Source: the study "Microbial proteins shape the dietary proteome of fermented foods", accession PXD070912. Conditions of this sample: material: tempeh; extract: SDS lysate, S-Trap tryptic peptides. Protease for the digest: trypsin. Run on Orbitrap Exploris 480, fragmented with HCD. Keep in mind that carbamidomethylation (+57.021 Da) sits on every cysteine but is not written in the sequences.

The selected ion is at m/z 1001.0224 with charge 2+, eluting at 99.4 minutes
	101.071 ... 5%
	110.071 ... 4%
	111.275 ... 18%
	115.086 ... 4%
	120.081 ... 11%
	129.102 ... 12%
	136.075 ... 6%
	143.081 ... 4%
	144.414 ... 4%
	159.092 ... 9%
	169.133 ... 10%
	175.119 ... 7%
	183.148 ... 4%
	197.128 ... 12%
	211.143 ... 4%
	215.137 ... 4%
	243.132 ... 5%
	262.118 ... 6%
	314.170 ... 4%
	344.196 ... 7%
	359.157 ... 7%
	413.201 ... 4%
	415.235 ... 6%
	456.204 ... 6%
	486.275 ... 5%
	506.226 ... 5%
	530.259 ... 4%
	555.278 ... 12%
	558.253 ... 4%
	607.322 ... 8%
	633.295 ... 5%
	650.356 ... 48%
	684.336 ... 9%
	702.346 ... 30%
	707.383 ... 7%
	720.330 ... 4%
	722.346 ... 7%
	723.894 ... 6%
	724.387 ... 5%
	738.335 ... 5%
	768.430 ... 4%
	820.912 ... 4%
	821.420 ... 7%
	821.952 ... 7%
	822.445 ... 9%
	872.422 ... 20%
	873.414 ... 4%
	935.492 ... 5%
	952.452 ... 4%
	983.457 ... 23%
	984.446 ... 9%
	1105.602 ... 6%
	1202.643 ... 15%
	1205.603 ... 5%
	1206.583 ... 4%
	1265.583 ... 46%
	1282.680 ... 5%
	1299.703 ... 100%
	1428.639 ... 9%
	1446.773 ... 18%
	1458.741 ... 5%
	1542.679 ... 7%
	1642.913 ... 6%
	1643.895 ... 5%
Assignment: AATDPVFPPGIIDAYGIQR
Conf.: 99%
Also possible: none close
Precursor mass error: -3.2 ppm
Intensity explained: 55%
Bond coverage: 10 of 18
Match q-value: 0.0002
Order taken from the database: T3-D4, G10-I11, I12-D13, A14-Q18
Annotation:
| m/z | ion |
|---|---|
| 175.119 | y1+ |
| 707.383 | y6+ |
| 935.492 | y8+ |
| 1105.602 | y10+ |
| 1202.643 | y11+ |
| 1299.703 | y12+ |
| 650.356 | y12++ |
| 1446.773 | y13+ |
| 723.894 | y13++ |
| 1642.913 | y15+ |
| 821.952 | y15++ |
| 143.081 | b2+ |
| 359.157 | b4+ |
| 456.204 | b5+ |
| 555.278 | b6+ |
| 702.346 | b7+ |
| 1282.680 | y12-NH3+ |
| 684.336 | b7-H2O+ |
| 115.086 | a2+ |
| 169.133 | internal PV-CO |
| 197.128 | internal PV |
| 344.196 | internal PVF |
| 413.201 | internal TDPV |
| 101.071 | imm. Q |
| 120.081 | imm. F |
| 136.075 | imm. Y |